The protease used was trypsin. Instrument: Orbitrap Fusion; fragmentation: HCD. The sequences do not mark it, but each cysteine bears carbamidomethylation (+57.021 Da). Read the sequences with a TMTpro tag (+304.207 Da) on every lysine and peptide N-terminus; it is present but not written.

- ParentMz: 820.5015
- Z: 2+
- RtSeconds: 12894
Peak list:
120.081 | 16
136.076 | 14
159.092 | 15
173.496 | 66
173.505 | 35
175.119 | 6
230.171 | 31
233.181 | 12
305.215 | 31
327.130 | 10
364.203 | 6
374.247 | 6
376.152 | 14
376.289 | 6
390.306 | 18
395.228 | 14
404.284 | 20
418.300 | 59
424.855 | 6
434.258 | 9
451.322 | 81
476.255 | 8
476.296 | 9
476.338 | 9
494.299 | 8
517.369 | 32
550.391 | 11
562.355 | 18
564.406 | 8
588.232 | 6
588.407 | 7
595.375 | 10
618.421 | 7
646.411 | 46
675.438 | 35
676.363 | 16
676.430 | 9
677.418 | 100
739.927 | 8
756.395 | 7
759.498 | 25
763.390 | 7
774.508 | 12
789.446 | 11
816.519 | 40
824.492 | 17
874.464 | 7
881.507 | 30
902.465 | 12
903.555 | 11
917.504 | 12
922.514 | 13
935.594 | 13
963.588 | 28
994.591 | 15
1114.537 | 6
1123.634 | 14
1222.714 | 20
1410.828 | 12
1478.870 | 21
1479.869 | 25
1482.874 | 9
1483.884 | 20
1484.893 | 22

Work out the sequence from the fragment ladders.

The precursor sits at m/z 820.5015 with charge 2+, so the neutral mass is 1638.988 Da.

y ladder (C-terminus first), start = water + proton (19.018):
y1 451.322: +432.304 = K(+304.21)
y3 677.418: +226.096 = perhaps E + P (order unknown)
y4 824.492: +147.074 = F
y5 881.507: +57.015 = G
y6 994.591: +113.084 = L/I
y7 1123.634: +129.043 = E
y8 1222.714: +99.080 = V
From the final y ion to the whole peptide (MH+): 417.28 = L/I with the terminal +304.21

For the b series, read from the N-terminus and start from a proton (1.007):
b1 418.300: +417.293 = L/I with the terminal +304.21
b2 517.369: +99.069 = V
b3 646.411: +129.042 = E
b4 759.498: +113.087 = L/I
b5 816.519: +57.021 = G
b6 963.588: +147.069 = F
The last b ion falls 658.40 short of MH+ minus water, which corresponds to a gap that this step does not resolve

So far the sequence reads LVELGF(226.096 Da)K, with masses in place of the unread parts. Any L could be I.

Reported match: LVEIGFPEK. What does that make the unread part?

The gap of 226.096 is PE, calculated 226.095.
The peptide's calculated mass is 1638.984 Da.

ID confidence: 0.99
Marked peaks:
120.08,F immonium
305.22,tag ion
390.31,a1
418.30,b1
451.32,y1
517.37,b2
562.36,y2-H2O
618.42,a3
646.41,b3
677.42,y3
759.50,b4
816.52,b5
824.49,y4
881.51,y5
935.59,a6
963.59,b6
994.59,y6
1123.63,y7
1222.71,y8